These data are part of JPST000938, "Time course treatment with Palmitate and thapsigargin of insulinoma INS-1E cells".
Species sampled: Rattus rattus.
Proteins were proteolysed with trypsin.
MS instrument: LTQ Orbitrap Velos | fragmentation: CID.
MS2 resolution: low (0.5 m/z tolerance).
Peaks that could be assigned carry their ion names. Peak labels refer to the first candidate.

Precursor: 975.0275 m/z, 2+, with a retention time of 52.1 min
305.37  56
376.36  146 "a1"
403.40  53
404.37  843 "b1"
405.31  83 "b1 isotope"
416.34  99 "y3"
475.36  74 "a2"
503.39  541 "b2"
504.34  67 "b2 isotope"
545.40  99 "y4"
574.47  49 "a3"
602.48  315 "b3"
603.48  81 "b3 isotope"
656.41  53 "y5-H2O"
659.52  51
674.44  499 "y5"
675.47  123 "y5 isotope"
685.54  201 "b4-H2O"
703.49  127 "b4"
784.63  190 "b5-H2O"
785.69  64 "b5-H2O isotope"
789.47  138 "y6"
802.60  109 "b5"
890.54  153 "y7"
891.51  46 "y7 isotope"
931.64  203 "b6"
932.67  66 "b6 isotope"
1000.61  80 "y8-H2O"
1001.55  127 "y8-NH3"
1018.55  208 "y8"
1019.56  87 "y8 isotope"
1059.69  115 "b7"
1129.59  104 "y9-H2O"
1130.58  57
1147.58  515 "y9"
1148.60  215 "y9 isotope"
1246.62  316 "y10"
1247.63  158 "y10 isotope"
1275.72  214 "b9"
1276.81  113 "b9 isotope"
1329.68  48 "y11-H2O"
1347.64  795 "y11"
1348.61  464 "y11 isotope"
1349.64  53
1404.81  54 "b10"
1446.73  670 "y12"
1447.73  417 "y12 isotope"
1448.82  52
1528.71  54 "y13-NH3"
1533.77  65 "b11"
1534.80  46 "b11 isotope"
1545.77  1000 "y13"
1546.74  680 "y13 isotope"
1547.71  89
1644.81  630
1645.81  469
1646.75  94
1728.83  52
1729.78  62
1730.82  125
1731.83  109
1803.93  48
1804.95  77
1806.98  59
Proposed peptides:
- [iTRAQ8plex]-VVVTVEQTDEELQR, 0.99
Modifications: an iTRAQ 8-plex tag on the N-terminus
Molecular formula: C76[13C]7H141N22[15N]O30
Precursor error: -0.8 ppm
Matched intensity: 84%
Cleavages seen: 11 of 13
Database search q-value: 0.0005
Protein: Serine palmitoyltransferase 1 (Sptlc1, D4A2H2)
Neutral mass: 1948.040 Da
Residues whose order the peaks leave open: L12-R14